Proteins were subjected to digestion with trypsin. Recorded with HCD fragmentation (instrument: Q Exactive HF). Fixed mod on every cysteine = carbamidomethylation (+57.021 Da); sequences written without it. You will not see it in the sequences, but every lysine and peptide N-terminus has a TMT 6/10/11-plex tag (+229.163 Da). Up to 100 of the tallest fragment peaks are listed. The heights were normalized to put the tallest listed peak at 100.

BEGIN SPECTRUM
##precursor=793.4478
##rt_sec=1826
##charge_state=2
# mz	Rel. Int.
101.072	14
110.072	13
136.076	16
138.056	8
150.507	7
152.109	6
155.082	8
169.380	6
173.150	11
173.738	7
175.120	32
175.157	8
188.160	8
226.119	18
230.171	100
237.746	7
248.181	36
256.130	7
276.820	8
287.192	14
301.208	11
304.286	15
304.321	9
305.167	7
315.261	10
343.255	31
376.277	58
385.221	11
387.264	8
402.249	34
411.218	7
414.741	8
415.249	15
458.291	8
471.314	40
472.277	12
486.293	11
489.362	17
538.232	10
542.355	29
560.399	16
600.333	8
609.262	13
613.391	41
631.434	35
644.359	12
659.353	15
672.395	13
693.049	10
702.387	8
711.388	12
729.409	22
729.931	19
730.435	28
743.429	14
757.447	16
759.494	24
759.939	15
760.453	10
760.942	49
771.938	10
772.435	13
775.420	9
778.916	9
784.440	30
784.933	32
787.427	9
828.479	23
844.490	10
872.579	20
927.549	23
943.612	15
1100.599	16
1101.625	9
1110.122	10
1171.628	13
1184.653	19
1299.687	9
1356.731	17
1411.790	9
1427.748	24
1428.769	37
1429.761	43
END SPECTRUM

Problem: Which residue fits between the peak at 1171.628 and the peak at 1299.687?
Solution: Measured gap 128.059 versus residue mass 128.059: a match to glutamine (Q).

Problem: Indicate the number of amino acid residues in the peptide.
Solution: Residues: 15.

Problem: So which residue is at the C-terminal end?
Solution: Arginine (R).

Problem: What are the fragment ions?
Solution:
y(1) +R 175.120
y(4) +GGL 402.249
y(7) +GAE 659.353
y(12) 1100.599
y(13) +A 1171.628
y(14) +Q 1299.687
b(1) +G 287.192
b(2) +Q 415.249
b(3) +A 486.293
b(5) +GT 644.359
b(6) +L 757.447
b(7) +A 828.479
b(8) +V 927.549
b(11) +GAE 1184.653
b(14) +GGL 1411.790
y(4)-NH3 385.221
a(3) 458.291
parent-H2O^2 784.440
parent-NH3^2 784.933
Q immonium 101.072
tag ion 230.171

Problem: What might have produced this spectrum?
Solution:
* GQAGTLAVGAEGGLR [almost certain]

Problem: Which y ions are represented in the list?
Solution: y1, y4, y7, y12, y13 and y14.

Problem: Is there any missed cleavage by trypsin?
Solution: No, none.

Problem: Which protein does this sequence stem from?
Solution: Alpha-mannosidase 2C1 (Man2c1, P21139), residues 754 to 768.

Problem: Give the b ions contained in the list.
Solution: b1, b2, b3, b5, b6, b7, b8, b11 and b14.